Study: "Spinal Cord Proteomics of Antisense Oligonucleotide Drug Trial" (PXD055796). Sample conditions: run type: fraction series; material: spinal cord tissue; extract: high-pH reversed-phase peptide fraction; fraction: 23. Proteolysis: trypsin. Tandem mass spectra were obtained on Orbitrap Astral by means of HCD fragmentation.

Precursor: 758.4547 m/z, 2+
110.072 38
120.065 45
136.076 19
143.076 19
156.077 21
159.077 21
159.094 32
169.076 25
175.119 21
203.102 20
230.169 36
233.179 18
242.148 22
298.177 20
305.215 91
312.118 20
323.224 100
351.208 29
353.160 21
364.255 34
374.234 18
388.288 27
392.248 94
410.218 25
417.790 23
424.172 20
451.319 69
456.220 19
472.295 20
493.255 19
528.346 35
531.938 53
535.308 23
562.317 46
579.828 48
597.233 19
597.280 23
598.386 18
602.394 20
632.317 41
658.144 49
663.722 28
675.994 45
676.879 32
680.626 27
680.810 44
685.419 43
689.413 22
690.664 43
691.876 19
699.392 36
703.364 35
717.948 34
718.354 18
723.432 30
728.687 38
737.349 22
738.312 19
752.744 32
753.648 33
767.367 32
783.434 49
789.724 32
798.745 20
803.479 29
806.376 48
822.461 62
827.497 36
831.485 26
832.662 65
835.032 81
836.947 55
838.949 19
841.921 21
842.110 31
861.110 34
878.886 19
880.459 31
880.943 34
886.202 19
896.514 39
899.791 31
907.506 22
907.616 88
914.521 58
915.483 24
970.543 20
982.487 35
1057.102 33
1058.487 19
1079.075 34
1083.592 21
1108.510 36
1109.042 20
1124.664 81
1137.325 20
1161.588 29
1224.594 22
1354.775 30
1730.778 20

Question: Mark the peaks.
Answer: y1 451.32, y2 598.39, y3 685.42, y5 827.50, y6 914.52, y8 1124.66, b1 392.25, b4 689.41, b6 831.49, y6-H2O 896.51, a1 364.26, intact tag 305.22

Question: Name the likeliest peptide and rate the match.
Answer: [TMTpro]-SPLSAASFK[TMTpro]
Probability: 0.99